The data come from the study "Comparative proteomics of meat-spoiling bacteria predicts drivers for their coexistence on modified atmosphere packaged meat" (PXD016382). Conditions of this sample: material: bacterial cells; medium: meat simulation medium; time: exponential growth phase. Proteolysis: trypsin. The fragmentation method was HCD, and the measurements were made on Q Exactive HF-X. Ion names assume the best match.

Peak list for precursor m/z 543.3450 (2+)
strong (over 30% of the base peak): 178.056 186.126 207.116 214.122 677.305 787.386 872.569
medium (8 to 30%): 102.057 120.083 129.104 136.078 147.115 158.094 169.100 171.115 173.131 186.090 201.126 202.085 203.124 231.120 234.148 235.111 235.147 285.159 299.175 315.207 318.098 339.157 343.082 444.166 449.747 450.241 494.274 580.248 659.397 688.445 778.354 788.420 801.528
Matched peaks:
147.12  y1
688.45  y6
801.53  y7
872.57  y8
214.12  b2
285.16  b3
129.10  y1-H2O
186.13  a2
Plausible peptides:
- NVALSVLNKK | fairly confident, 90%
Molecular formula: C48H88N14O14
Calculated monoisotopic mass: 1084.6604 Da
Precursor error: +13.8 ppm
Matched intensity: 29%
Backbone bonds with an ion: 4 of 9
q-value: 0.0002